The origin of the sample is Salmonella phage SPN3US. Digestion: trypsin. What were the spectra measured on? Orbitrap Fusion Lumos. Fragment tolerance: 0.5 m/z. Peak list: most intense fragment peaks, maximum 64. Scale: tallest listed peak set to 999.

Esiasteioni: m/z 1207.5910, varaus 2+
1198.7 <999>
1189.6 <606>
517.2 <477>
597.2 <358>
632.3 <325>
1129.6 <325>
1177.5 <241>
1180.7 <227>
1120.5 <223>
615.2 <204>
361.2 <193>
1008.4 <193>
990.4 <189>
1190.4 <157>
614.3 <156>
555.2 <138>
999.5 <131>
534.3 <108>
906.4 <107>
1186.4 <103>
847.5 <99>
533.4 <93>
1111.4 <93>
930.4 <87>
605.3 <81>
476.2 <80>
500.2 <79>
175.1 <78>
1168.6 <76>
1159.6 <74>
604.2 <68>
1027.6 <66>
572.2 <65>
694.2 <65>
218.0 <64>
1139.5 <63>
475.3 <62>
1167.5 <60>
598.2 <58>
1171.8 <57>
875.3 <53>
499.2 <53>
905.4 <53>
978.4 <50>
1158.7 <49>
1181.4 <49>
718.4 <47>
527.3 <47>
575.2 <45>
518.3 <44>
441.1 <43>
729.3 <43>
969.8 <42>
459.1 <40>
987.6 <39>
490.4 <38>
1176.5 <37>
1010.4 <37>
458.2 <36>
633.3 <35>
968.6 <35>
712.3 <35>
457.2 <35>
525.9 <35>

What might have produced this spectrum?
#1 LLGDRYEYEVITTNDDRWR: 0.99

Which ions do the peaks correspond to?
175.1 -> y1, 361.2 -> y2, 517.2 -> y3, 632.3 -> y4, 1176.5 -> y9, 930.4 -> y14++, 1008.4 -> y15++, 555.2 -> b5, 718.4 -> b6, 847.5 -> b7, 1010.4 -> b8, 1139.5 -> b9, 1120.5 -> b18++, 499.2 -> y3-H2O, 500.2 -> y3-NH3, 614.3 -> y4-H2O, 615.2 -> y4-NH3, 729.3 -> y5-H2O, 999.5 -> y15-H2O++, 527.3 -> a5, 1198.7 -> precursor-H2O++, 518.3 -> y3 13C, 633.3 -> y4 13C